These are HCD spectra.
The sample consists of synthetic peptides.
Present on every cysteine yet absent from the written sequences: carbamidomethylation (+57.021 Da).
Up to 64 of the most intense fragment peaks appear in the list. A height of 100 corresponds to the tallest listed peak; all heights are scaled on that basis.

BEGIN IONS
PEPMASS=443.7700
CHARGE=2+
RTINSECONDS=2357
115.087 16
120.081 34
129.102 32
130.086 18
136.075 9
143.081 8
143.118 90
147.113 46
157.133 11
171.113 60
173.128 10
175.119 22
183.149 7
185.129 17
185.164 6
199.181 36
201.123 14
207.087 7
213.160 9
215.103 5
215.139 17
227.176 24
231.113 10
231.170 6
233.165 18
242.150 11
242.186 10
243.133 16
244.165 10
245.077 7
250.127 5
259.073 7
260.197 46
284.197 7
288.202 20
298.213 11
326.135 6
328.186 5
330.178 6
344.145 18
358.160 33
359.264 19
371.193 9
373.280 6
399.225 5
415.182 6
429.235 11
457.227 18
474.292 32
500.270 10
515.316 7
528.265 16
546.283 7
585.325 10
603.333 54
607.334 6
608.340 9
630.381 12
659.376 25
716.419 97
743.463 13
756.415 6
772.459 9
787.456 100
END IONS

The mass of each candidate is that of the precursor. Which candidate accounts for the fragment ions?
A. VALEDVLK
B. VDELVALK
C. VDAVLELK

VALEDVLK, choice A. b and y ions matched to peaks: 10 for A, 6 for B and 4 for C.

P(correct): 0.90
Fragment annotation: 129.102 -> y1-H2O, 130.086 -> y1-NH3, 143.118 -> a2, 147.113 -> y1, 157.133 -> int AL-CO, 171.113 -> b2, 185.129 -> int AL, 185.164 -> int VL-CO, 213.160 -> int VL, 215.103 -> int DV, 215.139 -> int LE-CO, 242.186 -> y2-H2O, 243.133 -> int LE, 245.077 -> int ED, 260.197 -> y2, 284.197 -> b3, 326.135 -> int EDV-H2O, 328.186 -> int DVL, 344.145 -> int EDV, 358.160 -> int LED, 359.264 -> y3, 457.227 -> int LEDV, 474.292 -> y4, 500.270 -> a5, 528.265 -> b5, 585.325 -> y5-H2O, 603.333 -> y5, 716.419 -> y6, 787.456 -> y7